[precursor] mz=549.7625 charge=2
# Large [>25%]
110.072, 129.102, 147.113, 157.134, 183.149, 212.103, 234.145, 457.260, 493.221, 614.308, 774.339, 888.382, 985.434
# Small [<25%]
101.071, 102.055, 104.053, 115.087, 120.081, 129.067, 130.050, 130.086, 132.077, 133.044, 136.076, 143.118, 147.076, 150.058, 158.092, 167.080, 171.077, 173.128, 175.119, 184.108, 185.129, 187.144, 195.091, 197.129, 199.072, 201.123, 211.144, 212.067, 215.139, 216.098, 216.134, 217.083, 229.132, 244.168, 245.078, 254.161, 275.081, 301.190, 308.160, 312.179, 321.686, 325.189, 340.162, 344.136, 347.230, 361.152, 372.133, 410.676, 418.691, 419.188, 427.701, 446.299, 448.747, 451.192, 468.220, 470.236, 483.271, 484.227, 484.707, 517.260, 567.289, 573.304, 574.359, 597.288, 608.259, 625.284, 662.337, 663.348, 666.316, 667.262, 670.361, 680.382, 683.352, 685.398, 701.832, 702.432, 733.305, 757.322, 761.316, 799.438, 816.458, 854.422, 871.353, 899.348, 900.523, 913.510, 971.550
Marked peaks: {"150.058": "y1 +M", "361.152": "y3 +PN", "517.260": "y4 +R", "614.308": "y5 +P", "774.339": "y6 +C[+57.0215]", "888.382": "y7 +N", "985.434": "y8 +P", "493.221": "y8 2+", "211.144": "b2 +LP", "325.189": "b3 +N", "871.353": "y7-NH3", "484.707": "y8-NH3 2+", "308.160": "b3-NH3", "183.149": "a2", "372.133": "int(PNC[+57.0215])", "625.284": "int(PNC[+57.0215]PR)", "104.053": "immonium M", "133.044": "immonium C(cam)"}
Rank 1: LPNC[+57.0215]PRPNM
Reliability: confident
Other candidates: none in contention
Mods: carbamidomethylation on C4
Chemical formula: C45H75N15O13S2
Error: -0.5 ppm
Bond coverage: 7 of 8
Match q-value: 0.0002
Protein match: Large ribosomal subunit protein uL1A (RPL1A, P0CX43)
Residues: 55-63
Species: Saccharomyces cerevisiae
Observed mass: 1097.510 Da
Specificity: one end was not made by the enzyme
Order not shown by the fragments: P7-N8

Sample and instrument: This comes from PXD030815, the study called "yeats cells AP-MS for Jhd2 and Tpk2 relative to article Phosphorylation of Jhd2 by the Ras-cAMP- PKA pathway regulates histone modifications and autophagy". Organism of origin: Saccharomyces cerevisiae. The peptides come from proteins digested with trypsin. Which instrument and fragmentation? Q Exactive HF and HCD.